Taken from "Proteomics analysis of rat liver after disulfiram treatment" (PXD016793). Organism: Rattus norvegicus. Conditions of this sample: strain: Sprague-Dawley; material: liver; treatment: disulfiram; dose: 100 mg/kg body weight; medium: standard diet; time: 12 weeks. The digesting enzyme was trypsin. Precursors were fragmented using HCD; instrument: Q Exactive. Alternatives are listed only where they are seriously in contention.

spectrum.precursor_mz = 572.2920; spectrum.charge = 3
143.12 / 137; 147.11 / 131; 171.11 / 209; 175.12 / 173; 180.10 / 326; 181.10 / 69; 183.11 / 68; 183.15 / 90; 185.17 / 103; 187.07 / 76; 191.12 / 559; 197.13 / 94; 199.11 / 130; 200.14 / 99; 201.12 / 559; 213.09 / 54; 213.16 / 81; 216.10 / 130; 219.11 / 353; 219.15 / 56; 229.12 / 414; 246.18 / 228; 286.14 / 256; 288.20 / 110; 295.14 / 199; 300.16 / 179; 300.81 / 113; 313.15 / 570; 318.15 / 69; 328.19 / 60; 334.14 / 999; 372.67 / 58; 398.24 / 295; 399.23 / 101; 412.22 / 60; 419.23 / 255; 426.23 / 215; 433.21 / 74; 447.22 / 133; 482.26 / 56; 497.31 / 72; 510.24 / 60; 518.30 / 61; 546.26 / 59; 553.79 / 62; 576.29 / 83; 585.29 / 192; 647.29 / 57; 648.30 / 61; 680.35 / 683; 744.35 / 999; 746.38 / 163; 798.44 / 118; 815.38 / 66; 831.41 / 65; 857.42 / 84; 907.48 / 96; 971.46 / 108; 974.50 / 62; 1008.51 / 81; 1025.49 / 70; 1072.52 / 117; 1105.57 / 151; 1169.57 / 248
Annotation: 334.14 b3 | 744.35 y6 | 680.35 y6-CH4SO | 313.15 PTN internal | 191.12 a2 | 219.11 b2 | 419.23 a4 | 1169.57 y10 | 426.23 PTNI internal | 295.14 PTN-H2O internal | 585.29 y10++ | 300.16 ADI internal | 175.12 y1 | 447.22 b4 | 1072.52 y9 | 971.46 y8 | 857.42 y7 | 576.29 y10-H2O++ | 510.24 y4 | 328.19 DIV internal | 412.22 VPTN internal | 372.67 y6++ | 647.29 y5
Leading candidate: FADIVPTNIPHM(+15.99)TSR
How sure: high, 99%
Precursor error: +1.9 ppm; Share of listed intensity explained: 55%; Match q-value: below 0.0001; Order not fixed by the main ion series: F1-A2, M12-S14